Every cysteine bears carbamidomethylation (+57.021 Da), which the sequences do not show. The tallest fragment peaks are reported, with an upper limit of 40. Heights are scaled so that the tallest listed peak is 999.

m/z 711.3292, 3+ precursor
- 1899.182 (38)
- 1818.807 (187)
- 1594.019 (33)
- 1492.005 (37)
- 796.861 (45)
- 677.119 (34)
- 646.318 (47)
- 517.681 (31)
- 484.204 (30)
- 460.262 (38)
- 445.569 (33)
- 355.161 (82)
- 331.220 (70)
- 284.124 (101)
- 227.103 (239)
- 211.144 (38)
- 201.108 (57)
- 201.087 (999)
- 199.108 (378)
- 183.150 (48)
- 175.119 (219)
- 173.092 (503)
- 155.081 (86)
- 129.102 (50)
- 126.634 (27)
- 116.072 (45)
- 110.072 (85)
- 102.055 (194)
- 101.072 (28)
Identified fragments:
- 175.12: y1 +R
- 331.22: y2 +R
- 460.26: y3 +E
- 796.86: y15 2+
- 1818.81: y17 +PE
- 201.09: b2 +AE
- 173.09: a2
- 183.15: int. LP-CO
- 199.11: int. PE-CO
- 211.14: int. LP
- 227.10: int. PE
- 284.12: int. PEG
- 355.16: int. PEGA
- 484.20: int. PEGAE
- 102.06: Imm-E
Hits:
#1 AELPEGAESTAETAEGEERR [probable]
Modified residues: none
Chemical formula: C85H138N26O38
Theoretical neutral mass: 2130.9665 Da
Error: -0.4 ppm
Share of listed intensity explained: 83%
Protein match: Ribonuclease E (cafA2, Q0K8K8)
Taxon: Cupriavidus necator

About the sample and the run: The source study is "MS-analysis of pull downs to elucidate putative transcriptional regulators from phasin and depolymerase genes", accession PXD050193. The sample derives from Cupriavidus necator H16. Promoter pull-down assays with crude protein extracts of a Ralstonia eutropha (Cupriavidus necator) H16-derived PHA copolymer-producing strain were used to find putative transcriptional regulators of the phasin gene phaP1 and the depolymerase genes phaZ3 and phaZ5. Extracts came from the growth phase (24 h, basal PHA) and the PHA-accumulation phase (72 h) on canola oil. The sample: strain: Re2058/pCB113 (derived from H16); material: promoter pull-down eluate from crude protein extract; medium: mineral salts medium with canola oil and urea; treatment: promoter DNA pull-down. For digestion, trypsin was used. Instrument: Q Exactive HF. Charge deconvolution was applied to those fragments whose charge was readable.